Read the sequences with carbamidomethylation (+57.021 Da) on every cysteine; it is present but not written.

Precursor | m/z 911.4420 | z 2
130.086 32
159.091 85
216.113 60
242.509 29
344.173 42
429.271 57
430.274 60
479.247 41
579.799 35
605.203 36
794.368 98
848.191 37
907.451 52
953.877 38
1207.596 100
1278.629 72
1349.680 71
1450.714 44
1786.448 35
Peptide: GAGWTAANSVIWESSASK 90%
Theoretical neutral mass: 1820.8693 Da; Precursor mass error: +0.1 ppm; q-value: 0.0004; From protein: DUF6298 domain-containing protein (Fjoh_4090, A5FCG5); Residues: 451-468; Protein's organism: Flavobacterium johnsoniae
Peak assignments:
130.086 32 y1-17
159.091 85 immonium W
216.113 60 n/a
242.509 29 n/a
344.173 42 n/a
429.271 57 n/a
430.274 60 n/a
479.247 41 y5
579.799 35 n/a
605.203 36 n/a
794.368 98 y7
848.191 37 n/a
907.451 52 y8
953.877 38 n/a
1207.596 100 y11
1278.629 72 y12
1349.680 71 y13
1450.714 44 y14
1786.448 35 n/a

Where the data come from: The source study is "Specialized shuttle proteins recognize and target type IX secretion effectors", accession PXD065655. The specimen is from Flavobacterium johnsoniae. Sample details: strain: CJ1827 (streptomycin-resistant derivative of ATCC 17061); material: cell lysate; medium: Casitone Yeast Extract (CYE); extract: anti-GFP co-immunoprecipitation after DSSO cross-linking. Protein cleavage by trypsin. Spectra were acquired on Q Exactive Plus. Peaks come from MaxQuant's processed lists, in which most multiply charged fragments are given as 1+.